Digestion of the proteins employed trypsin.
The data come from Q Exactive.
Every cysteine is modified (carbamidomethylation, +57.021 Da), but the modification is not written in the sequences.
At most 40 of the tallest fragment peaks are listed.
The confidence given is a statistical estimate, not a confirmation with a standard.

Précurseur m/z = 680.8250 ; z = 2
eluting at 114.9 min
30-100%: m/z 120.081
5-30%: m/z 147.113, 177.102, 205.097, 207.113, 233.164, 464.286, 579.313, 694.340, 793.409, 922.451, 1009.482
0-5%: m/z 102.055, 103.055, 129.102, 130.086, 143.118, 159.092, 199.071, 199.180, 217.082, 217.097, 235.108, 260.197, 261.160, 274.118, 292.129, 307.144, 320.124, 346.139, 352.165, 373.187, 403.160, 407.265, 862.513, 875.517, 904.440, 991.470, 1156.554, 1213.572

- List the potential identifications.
  FGFSEVDN(deam)GFLK
ID confidence: 99%

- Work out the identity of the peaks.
  y1 at 147.113, y2 at 260.197, y3 at 407.265, y4 at 464.286, y5 at 579.313, y6 at 694.340, y7 at 793.409, y8 at 922.451, y9 at 1009.482, y10 at 1156.554, y11 at 1213.572, b2 at 205.097, b3 at 352.165, y1-H2O at 129.102, y1-NH3 at 130.086, y8-H2O at 904.440, y9-H2O at 991.470, a2 at 177.102, internal SE-H2O at 199.071, internal FS-CO at 207.113, internal SE at 217.082, internal FS-H2O at 217.097, internal FL-CO at 233.164, internal FS at 235.108, internal FL at 261.160, internal GFS-H2O at 274.118, internal GFS at 292.129, internal N(deam)GF at 320.124, immonium E at 102.055, immonium F at 120.081

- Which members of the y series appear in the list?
  y1, y2, y3, y4, y5, y6, y7, y8, y9, y10 and y11.